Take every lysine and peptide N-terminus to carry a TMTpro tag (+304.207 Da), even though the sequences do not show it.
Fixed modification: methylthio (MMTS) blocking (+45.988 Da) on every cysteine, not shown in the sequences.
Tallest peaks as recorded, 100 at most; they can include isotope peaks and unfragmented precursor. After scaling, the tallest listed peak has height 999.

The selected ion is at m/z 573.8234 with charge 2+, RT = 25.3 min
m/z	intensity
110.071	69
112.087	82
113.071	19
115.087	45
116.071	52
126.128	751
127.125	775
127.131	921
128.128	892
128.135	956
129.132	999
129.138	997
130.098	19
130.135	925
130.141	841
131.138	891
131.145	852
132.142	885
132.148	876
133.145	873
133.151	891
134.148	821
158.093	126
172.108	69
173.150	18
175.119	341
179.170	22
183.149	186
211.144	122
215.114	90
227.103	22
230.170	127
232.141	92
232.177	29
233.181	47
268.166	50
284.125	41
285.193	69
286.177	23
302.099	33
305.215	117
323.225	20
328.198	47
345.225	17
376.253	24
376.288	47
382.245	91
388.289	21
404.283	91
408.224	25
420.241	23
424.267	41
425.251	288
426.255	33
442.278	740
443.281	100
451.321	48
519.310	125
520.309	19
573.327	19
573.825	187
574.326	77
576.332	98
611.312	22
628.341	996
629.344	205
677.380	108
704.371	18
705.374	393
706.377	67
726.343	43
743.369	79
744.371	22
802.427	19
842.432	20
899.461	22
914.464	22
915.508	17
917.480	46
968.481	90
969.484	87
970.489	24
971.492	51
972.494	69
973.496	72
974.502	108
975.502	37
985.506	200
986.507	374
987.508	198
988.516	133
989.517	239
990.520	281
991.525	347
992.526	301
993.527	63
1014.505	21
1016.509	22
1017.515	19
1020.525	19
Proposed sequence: VDGEPLGR [99%]
Modifications: only the fixed ones
Formula: C43[13C]7H84N12[15N]2O16
Explained intensity: 84%
Bond coverage: 7 of 7
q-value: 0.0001
Protein match: Peptidyl-prolyl cis-trans isomerase A (PPIA, P62937)
Position in protein: 12-19
Protein's organism: Homo sapiens
Measured neutral mass: 1145.632 Da
Residues the ladder does not order: none
Peaks accounted for: {"129.132": "reporter", "129.138": "reporter", "628.341": "y6", "128.135": "reporter", "130.135": "reporter", "127.131": "reporter", "128.128": "reporter", "131.138": "reporter", "133.151": "reporter", "132.142": "reporter", "132.148": "reporter", "133.145": "reporter", "131.145": "reporter", "130.141": "reporter", "134.148": "reporter", "127.125": "reporter", "126.128": "reporter", "442.278": "y4", "705.374": "b4", "175.119": "y1", "425.251": "y4-17", "629.344": "y6 13C", "573.825": "precursor^2", "183.149": "int. PL-28", "158.093": "y1-17", "519.310": "b2", "211.144": "int. PL", "305.215": "cleaved tag", "677.380": "a4", "443.281": "y4 13C", "576.332": "b3", "232.141": "y2", "404.283": "b1", "215.114": "y2-17", "112.087": "immonium R-17", "743.369": "y7", "574.326": "precursor^2 13C", "706.377": "b4 13C", "268.166": "int. PLG", "328.198": "y3-17", "376.288": "a1", "726.343": "y7-17", "424.267": "y4-18", "284.125": "int. GEP", "426.255": "y4-17 13C", "302.099": "int. DGE", "611.312": "y6-17", "227.103": "int. EP", "744.371": "y7 13C", "802.427": "b5", "520.309": "b2 13C", "345.225": "y3", "915.508": "b6"}

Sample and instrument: The sample material stems from Homo sapiens. Recorded for this sample: strain: LNCaP; material: nuclear lysate. Peptides were generated by digestion with trypsin. Note that the data were acquired on Orbitrap Exploris 480 with HCD fragmentation.